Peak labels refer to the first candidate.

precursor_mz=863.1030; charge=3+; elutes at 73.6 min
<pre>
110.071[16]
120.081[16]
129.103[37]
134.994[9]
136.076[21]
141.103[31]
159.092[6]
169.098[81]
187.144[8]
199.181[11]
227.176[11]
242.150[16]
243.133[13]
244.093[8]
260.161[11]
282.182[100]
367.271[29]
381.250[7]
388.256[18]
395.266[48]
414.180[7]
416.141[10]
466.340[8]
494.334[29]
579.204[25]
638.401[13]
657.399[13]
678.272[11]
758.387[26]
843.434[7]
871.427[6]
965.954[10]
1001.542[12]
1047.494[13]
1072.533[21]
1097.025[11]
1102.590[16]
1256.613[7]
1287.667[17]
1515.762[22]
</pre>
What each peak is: Imm-H 110.07, Imm-F 120.08, Imm-Y 136.08, a2 141.10, b2 169.10, internal LI-CO 199.18, internal LI 227.18, y2-H2O 242.15, y2-NH3 243.13, internal DQ 244.09, y2 260.16, b3 282.18, a4 367.27, y3 388.26, b4 395.27, internal FEH 414.18, internal GDQD 416.14, a5 466.34, b5 494.33, y5 638.40, b6 657.40, y13²⁺ 758.39, y17²⁺ 965.95, y8 1001.54, y18²⁺ 1047.49, b10 1072.53, y19²⁺ 1097.03, y9 1102.59, y11 1287.67, y13 1515.76
ID: PALIVYGDQDPMGQTSFEHLKQL [firm, 99%]
Mods: none; Molecular formula: C116H179N29O36S; Protein: Putative protein-lysine deacylase ABHD14B (ABHD14B, Q96IU4); Species: Homo sapiens; Residues whose order the peaks leave open: P1-A2, G7-D10, P11-M12, G13-Q14, S16-E18, H19-L20, Q22-L23

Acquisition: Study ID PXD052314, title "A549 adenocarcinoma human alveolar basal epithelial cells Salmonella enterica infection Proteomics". The study's record names Escherichia coli and Homo sapiens. Sample details: strain: A549; material: cells. These peptides were analyzed without prior protease digestion. The fragmentation method was HCD, and the measurements were made on Orbitrap Exploris 480.